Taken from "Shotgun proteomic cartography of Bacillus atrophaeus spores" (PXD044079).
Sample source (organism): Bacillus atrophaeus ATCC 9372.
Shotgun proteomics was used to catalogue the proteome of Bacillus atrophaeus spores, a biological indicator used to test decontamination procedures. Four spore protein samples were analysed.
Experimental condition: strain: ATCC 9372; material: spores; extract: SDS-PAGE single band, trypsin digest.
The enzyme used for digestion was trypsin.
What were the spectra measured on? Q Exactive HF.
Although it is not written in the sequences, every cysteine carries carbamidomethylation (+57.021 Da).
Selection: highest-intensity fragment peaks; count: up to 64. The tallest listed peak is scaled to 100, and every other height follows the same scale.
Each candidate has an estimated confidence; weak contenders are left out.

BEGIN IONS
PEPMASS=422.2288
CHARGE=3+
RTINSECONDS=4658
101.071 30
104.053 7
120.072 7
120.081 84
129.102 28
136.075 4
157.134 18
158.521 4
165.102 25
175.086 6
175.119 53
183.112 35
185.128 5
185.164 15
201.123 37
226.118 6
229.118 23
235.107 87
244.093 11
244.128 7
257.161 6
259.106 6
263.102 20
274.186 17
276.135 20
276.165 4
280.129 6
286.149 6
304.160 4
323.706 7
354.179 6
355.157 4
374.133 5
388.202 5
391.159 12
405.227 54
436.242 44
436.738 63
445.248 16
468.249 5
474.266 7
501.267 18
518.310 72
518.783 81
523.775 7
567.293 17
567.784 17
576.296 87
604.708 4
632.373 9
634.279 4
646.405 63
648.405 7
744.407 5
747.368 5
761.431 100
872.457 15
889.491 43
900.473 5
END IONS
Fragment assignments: Imm-Q at 101.07; Imm-M at 104.05; Imm-F at 120.08; y1 at 175.12; a2 at 201.12; b2 at 229.12; internal-DF-CO at 235.11; internal-QD at 244.09; internal-DK at 244.13; y2-NH3 at 257.16; internal-DF at 263.10; y2 at 274.19; internal-FQ at 276.14; y5++ at 323.71; y3-NH3 at 388.20; internal-DFQ at 391.16; y3 at 405.23; y7-H2O++ at 436.24; y7-NH3++ at 436.74; y7++ at 445.25; y4 at 518.31; y8++ at 518.78; y9-H2O++ at 567.29; y9-NH3++ at 567.78; y9++ at 576.30; y5 at 646.41; y6-NH3 at 744.41; b6 at 747.37; y6 at 761.43; y7-NH3 at 872.46; y7 at 889.49
Best hit: LDFQDKLMVR
Chance of being right: 0.99
Formula: C56H93N15O16S
Theoretical neutral mass: 1263.6645 Da
Precursor error: +0.0 ppm
Intensity explained: 81%
Cleavages seen: 9 of 9
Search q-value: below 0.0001